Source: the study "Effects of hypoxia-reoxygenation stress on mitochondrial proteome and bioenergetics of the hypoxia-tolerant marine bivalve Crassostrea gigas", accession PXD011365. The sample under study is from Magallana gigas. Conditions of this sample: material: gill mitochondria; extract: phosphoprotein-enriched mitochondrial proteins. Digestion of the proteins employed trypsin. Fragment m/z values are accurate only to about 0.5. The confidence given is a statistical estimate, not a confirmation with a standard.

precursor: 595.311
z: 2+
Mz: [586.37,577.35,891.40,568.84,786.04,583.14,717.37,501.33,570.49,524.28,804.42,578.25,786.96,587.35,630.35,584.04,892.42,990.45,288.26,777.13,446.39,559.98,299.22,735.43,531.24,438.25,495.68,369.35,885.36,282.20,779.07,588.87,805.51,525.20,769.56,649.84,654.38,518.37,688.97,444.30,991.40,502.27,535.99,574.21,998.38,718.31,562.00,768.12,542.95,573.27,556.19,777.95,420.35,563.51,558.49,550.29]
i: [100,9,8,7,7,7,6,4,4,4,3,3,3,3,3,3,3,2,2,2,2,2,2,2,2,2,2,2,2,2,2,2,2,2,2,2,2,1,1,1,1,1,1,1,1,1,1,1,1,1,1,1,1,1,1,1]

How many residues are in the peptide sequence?
Residue count: 12.

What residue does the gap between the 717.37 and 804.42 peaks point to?
Observed difference: 87.05. Matching residue: serine (S). Residue mass: 87.03.

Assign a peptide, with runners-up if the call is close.
QAVSSSEGGVLR - very strong

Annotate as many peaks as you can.
mz,ion
288.26,y2
446.39,y9 2+
501.33,y5
502.27,y5 iso1
586.37,parent-H2O 2+
630.35,y6
717.37,y7
718.31,y7 iso1
804.42,y8
805.51,y8 iso1
891.40,y9
892.42,y9 iso1
990.45,y10
991.40,y10 iso1

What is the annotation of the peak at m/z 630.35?
Peak at m/z 630.35, assigned y6: the last 6 residues (EGGVLR), charge 1+.

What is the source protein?
non-specific serine/threonine protein kinase (A0A8W8ILE9), residues 619 to 630 (other genes whose proteins hold it: 4).